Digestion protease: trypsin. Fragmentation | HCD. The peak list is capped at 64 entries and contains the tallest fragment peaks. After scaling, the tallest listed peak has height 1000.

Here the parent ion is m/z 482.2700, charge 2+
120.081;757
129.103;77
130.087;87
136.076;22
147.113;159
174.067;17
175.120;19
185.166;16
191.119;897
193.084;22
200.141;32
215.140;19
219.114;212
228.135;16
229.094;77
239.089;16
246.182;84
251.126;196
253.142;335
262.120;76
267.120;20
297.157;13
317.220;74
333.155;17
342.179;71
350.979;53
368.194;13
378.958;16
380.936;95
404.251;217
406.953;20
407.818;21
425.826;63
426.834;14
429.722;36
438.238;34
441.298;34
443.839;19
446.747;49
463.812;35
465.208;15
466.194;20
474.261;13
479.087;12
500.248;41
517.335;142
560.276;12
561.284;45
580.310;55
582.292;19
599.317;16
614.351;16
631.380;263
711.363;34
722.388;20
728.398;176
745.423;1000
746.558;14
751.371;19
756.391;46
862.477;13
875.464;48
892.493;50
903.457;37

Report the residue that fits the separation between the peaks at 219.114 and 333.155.
The spacing of 114.041 matches asparagine (N), whose residue mass is 114.043.

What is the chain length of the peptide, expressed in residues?
Peptide length = 9 residues.

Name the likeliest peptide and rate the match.
* AFNNLSAVK	very high

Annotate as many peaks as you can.
120.081 (immonium F); 129.103 (y1-H2O); 130.087 (y1-NH3); 147.113 (y1); 191.119 (a2); 200.141 (int. NL-CO); 219.114 (b2); 228.135 (int. NL); 229.094 (int. NN); 246.182 (y2); 262.120 (int. FN); 317.220 (y3); 333.155 (b3); 342.179 (int. NNL); 404.251 (y4); 438.238 (y8-NH3^2); 446.747 (y8^2); 517.335 (y5); 614.351 (y6-NH3); 631.380 (y6); 728.398 (y7-NH3); 745.423 (y7); 875.464 (y8-NH3); 892.493 (y8)

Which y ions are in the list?
y1, y2, y3, y4, y5, y6, y7 and y8.

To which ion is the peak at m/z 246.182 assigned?
The ion y2 gives the peak at m/z 246.182; it corresponds to the last 2 residues (VK), charge 1+.

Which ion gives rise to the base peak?
m/z: 745.423 | Ion: y7 | Description: the last 7 residues (NNLSAVK), charge 1+